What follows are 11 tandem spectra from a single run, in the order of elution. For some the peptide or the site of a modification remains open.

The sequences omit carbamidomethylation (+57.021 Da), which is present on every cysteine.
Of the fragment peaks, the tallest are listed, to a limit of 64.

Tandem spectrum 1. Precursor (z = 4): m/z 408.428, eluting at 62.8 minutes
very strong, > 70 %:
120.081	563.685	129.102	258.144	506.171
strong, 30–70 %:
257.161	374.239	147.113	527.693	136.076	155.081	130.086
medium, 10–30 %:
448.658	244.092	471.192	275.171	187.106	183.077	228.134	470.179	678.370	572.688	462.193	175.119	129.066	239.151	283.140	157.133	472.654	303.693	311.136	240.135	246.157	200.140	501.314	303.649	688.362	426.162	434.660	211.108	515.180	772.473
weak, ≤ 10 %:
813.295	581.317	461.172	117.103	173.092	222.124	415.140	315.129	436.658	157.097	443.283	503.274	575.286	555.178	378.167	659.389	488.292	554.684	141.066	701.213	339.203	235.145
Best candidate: EAGADFVGEDDLVQK + a calcium ion in place of two protons (+37.947 Da) (site open) [low]
Fragment assignments: Imm-F at 120.081, y(1)-H2O at 129.102, y(1)-NH3 at 130.086, y(1) at 147.113, a(2) at 173.092, b(2)-H2O at 183.077, internal-GAD at 244.092, y(2)-H2O at 257.161, y(2)-NH3 at 258.144, y(2) at 275.171, b(4)-H2O at 311.136, internal-AGAD at 315.129, y(3) at 374.239, y(6)++ at 378.167, b(5)-H2O at 426.162, y(8)-H2O++ at 462.193, y(8)++ at 471.192

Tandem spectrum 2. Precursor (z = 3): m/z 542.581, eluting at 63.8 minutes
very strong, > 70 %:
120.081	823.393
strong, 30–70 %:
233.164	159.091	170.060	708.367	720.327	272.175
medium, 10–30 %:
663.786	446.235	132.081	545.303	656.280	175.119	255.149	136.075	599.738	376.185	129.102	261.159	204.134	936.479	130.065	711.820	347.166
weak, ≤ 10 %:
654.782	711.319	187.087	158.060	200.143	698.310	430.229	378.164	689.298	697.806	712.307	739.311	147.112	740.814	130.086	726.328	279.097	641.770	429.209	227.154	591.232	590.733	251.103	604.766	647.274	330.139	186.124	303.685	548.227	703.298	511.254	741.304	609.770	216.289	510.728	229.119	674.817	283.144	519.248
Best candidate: WICEQAGVTLPEGK + a calcium ion in place of two protons (+37.947 Da) (site open) [low]
Fragment assignments: y(1)-H2O at 129.102, y(1)-NH3 at 130.086, y(1) at 147.112, Imm-W at 159.091, y(2)-H2O at 186.124, y(2) at 204.134, a(2) at 272.175, y(4) at 430.229, y(12)-H2O++ at 654.782, y(12)++ at 663.786, y(13)-H2O++ at 711.319, y(13)-NH3++ at 711.820, y(13)++ at 720.327

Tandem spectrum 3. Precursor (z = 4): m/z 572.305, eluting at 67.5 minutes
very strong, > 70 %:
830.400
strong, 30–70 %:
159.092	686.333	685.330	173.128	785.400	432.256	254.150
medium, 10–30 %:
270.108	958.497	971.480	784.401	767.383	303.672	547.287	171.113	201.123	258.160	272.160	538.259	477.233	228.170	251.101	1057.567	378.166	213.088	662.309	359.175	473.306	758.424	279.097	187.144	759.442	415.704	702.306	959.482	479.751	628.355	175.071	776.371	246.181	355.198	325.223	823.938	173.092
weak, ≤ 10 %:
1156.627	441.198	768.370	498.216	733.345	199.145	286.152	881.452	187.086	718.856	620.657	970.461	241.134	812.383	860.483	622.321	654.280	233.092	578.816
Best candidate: GLTVGPDIDYVVVKPAN(deam)DERK [very high]
Formula: C101H164N26O34
Fragment assignments: b(2) at 171.113, b(3)-H2O at 254.150, internal-GPD at 270.108, b(3) at 272.160, internal-VKP at 325.223, internal-TVGP at 355.198, internal-DYV at 378.166, y(7)++ at 415.704, y(3) at 432.256, internal-PDID at 441.198, internal-DYVV at 477.233, y(8)++ at 479.751, y(4) at 547.287, y(10)++ at 578.816, b(7)-H2O at 622.321, y(11)++ at 628.355, y(5) at 662.309, y(6) at 733.345, y(7)-H2O at 812.383, y(14)++ at 823.938, y(7) at 830.400, y(15)++ at 881.452, y(8) at 958.497, y(9) at 1057.567, y(10) at 1156.627

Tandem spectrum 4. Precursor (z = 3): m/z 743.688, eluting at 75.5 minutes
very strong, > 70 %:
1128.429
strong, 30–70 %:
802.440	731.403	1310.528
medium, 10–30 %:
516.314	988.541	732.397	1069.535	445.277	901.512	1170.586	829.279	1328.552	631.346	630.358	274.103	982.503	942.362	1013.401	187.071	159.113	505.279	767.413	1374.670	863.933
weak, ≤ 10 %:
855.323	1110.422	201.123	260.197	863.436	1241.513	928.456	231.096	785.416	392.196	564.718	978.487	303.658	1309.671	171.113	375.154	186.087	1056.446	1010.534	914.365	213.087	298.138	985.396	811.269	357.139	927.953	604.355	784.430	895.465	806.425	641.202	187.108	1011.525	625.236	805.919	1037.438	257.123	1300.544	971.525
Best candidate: SGETEDSTIADISVATNAGQIK and a sodium ion in place of a proton (+21.982 Da), position not fixed by the fragments [high]
Fragment assignments: internal-SV-CO at 159.113, internal-VA at 171.113, internal-NA at 186.087, internal-GE at 187.071, internal-SV at 187.108, internal-IS at 201.123, internal-ET-H2O at 213.087, internal-ET at 231.096, internal-AGQ at 257.123, y(2) at 260.197, b(3) at 274.103, b(4)-H2O at 357.139, b(4) at 375.154, y(4) at 445.277, y(5) at 516.314, y(6) at 630.358, b(6) at 641.202, y(7) at 731.403, y(8)-H2O at 784.430, y(8)-NH3 at 785.416, y(8) at 802.440, b(8)-H2O at 811.269, b(8) at 829.279, y(17)++ at 863.436, y(17)++ 13C at 863.933, y(9) at 901.512, a(9) at 914.365, y(18)++ at 927.953, y(18)++ 13C at 928.456, b(9) at 942.362, y(19)++ at 978.487, y(10) at 988.541, b(10) at 1013.401, b(11)-H2O at 1110.422, b(11) at 1128.429, b(12) at 1241.513, a(13) at 1300.544, b(13)-H2O at 1310.528, b(13) at 1328.552

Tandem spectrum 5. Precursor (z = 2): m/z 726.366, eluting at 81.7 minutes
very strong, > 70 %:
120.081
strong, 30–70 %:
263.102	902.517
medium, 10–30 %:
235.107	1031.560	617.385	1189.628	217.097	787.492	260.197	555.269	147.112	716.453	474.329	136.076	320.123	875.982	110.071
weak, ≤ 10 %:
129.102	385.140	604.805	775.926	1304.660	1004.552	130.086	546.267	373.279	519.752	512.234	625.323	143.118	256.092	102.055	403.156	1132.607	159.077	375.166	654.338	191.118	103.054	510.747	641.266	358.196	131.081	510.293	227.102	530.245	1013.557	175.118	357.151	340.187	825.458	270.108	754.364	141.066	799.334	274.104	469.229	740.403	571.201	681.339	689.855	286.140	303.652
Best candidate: FDGTEDAVE(me)TIIK [high]
Formula: C64H102N14O24
Fragment assignments: Imm-E at 102.055, Imm-F at 120.081, y(1)-H2O at 129.102, y(1)-NH3 at 130.086, internal-GT-CO at 131.081, internal-GT-H2O at 141.066, y(1) at 147.112, internal-GT at 159.077, a(2) at 235.107, internal-DGT-H2O at 256.092, y(2) at 260.197, b(2) at 263.102, internal-DGT at 274.104, internal-DAV at 286.140, b(3) at 320.123, internal-E(me)TI-H2O at 340.187, internal-E(me)TI at 358.196, y(3) at 373.279, b(4)-H2O at 403.156, y(4) at 474.329, y(5) at 617.385, y(6) at 716.453, y(7) at 787.492, y(8) at 902.517, y(9)-H2O at 1013.557, y(9) at 1031.560, y(10) at 1132.607, y(11) at 1189.628, y(12) at 1304.660

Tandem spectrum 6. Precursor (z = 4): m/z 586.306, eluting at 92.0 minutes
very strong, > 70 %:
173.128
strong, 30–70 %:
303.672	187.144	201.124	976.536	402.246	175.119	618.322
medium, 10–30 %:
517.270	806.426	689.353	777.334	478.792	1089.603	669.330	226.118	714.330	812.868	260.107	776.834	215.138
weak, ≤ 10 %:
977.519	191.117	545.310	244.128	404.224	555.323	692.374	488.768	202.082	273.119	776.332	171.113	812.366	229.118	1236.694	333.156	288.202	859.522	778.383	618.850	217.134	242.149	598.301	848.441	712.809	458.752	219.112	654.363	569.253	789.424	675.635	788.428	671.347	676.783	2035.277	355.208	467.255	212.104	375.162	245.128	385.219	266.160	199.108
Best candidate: AATLAGMAFSNAFLGINHSLAHK [high]
Formula: C105H164N30O29S
Fragment assignments: b(3)-H2O at 226.118, internal-LAG at 242.149, b(3) at 244.128, internal-AGM at 260.107, y(2)-H2O at 266.160, internal-SNA at 273.119, internal-NAF at 333.156, y(3) at 355.208, b(6)-H2O at 467.255, y(9)++ at 488.768, y(10)++ at 545.310, y(5) at 555.323, b(7)-H2O at 598.301, y(11)++ at 618.850, y(12)++ at 654.363, b(8)-H2O at 669.330, y(6) at 692.374, y(7) at 806.426, y(9) at 976.536, y(10) at 1089.603, y(11) at 1236.694

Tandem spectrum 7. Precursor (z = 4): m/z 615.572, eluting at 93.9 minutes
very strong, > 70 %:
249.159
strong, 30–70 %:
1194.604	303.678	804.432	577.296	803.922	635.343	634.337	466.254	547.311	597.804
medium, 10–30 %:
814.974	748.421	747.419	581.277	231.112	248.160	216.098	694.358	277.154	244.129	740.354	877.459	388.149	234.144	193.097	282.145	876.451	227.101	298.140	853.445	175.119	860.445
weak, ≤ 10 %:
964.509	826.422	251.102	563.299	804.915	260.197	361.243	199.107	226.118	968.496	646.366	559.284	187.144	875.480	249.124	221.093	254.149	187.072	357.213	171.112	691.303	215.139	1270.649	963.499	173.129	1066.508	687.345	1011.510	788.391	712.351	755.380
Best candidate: IYGYDKLPTTLPEAAGTVGELTK, carrying a sodium ion in place of a proton (+21.982 Da) at an undetermined site [high]
Fragment assignments: y(2) at 248.160, a(2) at 249.159, b(2) at 277.154, internal-DKL at 357.213, y(3) at 361.243, y(5) at 547.311, y(12)++ at 597.804, y(6) at 646.366, b(6) at 740.354, y(7) at 747.419, y(15)++ at 755.380, y(16)++ at 803.922, y(8) at 804.432, b(7) at 853.445, y(17)++ at 860.445, y(9) at 875.480, y(12) at 1194.604

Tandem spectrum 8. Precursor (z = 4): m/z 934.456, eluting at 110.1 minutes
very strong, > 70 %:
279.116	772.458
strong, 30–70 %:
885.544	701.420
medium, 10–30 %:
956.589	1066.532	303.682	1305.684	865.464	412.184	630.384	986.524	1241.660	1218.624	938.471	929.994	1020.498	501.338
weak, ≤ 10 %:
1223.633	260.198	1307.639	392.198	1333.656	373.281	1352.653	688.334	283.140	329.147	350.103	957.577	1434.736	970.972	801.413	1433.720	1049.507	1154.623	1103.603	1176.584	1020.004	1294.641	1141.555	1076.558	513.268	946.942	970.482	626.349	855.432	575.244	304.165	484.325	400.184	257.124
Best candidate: FMLPNAEYLIHQPMGGTGGGTQQSDM(ox)AIAAEQLLK isolated at M+1 [moderate]; else FMLPN(deam)AEYLIHQPMGGTGGGTQQSDM(ox)AIAAEQLLK [very low]
Fragment assignments, taking the likeliest candidate: internal-QQ at 257.124, y(2) at 260.198, b(2) at 279.116, internal-PNA at 283.140, internal-AEQ at 329.147, internal-SDM(ox) at 350.103, y(3) at 373.281, b(3) at 392.198, internal-AAEQ at 400.184, internal-PNAE at 412.184, y(4) at 501.338, internal-PNAEY at 575.244, y(5) at 630.384, internal-PNAEYL at 688.334, y(6) at 701.420, y(7) at 772.458, y(8) at 885.544, y(9) at 956.589, b(18)-H2O++ at 970.482, b(18)-NH3++ at 970.972, y(10) at 1103.603, y(11) at 1218.624, y(12) at 1305.684, y(13) at 1433.720, y(13) 13C at 1434.736

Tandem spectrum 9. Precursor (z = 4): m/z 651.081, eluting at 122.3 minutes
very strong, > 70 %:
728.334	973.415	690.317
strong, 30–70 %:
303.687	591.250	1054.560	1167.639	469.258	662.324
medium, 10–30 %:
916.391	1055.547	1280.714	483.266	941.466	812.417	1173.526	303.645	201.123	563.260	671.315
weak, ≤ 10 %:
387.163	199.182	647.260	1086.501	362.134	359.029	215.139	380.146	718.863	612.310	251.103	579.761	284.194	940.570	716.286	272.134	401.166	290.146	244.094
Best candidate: DRN(deam)GFVM(ox)GEGAAVLILESLEHAQK [high]
Formula: C112H181N31O38S
Fragment assignments: internal-GEG at 244.094, b(2) at 272.134, internal-AVL at 284.194, b(3) at 387.163, y(4) at 483.266, b(5) at 591.250, y(5) at 612.310, a(6) at 662.324, b(6) at 690.317, y(7) at 812.417, y(8) at 941.466, y(9) at 1054.560, y(10) at 1167.639, y(11) at 1280.714

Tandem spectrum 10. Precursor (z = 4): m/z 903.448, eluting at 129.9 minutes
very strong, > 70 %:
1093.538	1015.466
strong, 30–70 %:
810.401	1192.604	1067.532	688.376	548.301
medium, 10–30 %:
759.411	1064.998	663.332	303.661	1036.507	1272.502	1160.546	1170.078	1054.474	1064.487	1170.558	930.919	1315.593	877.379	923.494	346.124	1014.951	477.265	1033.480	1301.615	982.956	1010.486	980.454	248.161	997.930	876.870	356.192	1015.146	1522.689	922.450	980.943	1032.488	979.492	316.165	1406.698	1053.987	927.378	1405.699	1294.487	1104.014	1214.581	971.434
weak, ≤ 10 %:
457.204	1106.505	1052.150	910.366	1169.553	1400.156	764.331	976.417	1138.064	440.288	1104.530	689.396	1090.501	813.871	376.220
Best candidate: LVINQPFAVTSTEGSYDVFVNVVGGGYAGQSGAIR, carrying a potassium ion in place of a proton (+37.956 Da) at an undetermined site [low]
Fragment assignments: internal-PFA at 316.165, internal-INQ at 356.192, b(4) at 440.288, y(7) at 688.376, y(8) at 759.411, y(10) at 979.492, y(11) at 1036.507, y(12) at 1093.538, y(23)++ at 1170.558, y(13) at 1192.604, y(28)++ at 1400.156, y(15) at 1405.699, y(15) 13C at 1406.698

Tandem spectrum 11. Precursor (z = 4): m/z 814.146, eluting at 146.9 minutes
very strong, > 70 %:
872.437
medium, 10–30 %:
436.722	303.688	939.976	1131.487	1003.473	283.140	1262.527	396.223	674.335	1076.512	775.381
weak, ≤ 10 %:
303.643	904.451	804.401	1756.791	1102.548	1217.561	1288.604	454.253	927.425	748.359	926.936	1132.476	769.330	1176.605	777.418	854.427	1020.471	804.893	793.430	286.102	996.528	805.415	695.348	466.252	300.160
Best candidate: unknown

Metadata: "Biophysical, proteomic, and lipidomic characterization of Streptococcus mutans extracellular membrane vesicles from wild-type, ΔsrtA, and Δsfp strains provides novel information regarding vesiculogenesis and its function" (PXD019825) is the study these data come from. Taxon: Streptococcus mutans serotype C. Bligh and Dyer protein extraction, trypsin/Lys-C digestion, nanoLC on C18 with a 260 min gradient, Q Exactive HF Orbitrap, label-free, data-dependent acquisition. Sample conditions: material: cytoplasmic membrane; medium: Terleckyj defined medium; genotype: wild type. The peptides come from proteins digested with trypsin. Acquisition instrument: Q Exactive HF.